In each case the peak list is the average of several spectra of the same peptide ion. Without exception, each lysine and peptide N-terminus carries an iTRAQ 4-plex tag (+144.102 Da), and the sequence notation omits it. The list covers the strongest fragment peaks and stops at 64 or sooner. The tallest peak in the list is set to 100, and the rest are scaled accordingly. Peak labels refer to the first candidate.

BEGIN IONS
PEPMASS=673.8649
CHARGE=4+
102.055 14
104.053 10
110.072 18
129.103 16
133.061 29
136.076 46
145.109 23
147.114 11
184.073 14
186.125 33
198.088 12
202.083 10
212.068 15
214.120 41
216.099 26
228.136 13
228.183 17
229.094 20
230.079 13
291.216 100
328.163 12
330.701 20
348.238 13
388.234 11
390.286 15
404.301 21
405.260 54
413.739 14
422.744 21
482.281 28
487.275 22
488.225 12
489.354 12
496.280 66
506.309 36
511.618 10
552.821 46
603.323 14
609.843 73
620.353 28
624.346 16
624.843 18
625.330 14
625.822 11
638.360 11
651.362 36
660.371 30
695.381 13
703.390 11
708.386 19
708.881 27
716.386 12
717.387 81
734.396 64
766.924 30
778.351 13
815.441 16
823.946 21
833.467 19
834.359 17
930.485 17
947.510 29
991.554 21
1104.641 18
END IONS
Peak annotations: [(291.22, "y1+ +K"), (405.26, "y2+ +N"), (506.31, "y3+ +T"), (620.35, "y4+ +N"), (734.40, "y5+ +N"), (833.47, "y6+ +V"), (947.51, "y7+ +N"), (330.70, "b3++ +KNE"), (422.74, "b5++ +PS"), (991.55, "b6+ +F"), (496.28, "b6++"), (1104.64, "b7+ +I"), (552.82, "b7++"), (609.84, "b8++ +N"), (717.39, "b10++ +TN"), (766.92, "b11++ +V"), (823.95, "b12++ +N"), (388.23, "y2-NH3+"), (603.32, "y4-NH3+"), (716.39, "y5-H2O+"), (413.74, "b5-H2O++"), (487.28, "b6-H2O++"), (651.36, "b9-H2O++"), (708.39, "b10-H2O++"), (708.88, "b10-NH3++"), (186.13, "internal-NV-CO"), (198.09, "internal-NT-H2O"), (214.12, "internal-NV"), (216.10, "internal-NT"), (228.14, "internal-IN"), (229.09, "internal-NN"), (328.16, "internal-NVN"), (102.06, "imm E"), (145.11, "cleaved tag")]
Likeliest peptide: KNEPSFINTNVNVNVNNTNK
Posterior probability: 0.99
Chemical formula: C107[13C]9H190N33[15N]3O37 | Monoisotopic mass: 2691.4306 Da | Share of listed intensity explained: 69% | Order taken from the database: K1-E3, P4-S5, T9-N10

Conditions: Organism(s): Plasmodium falciparum. The technique used to fragment the peptides was HCD.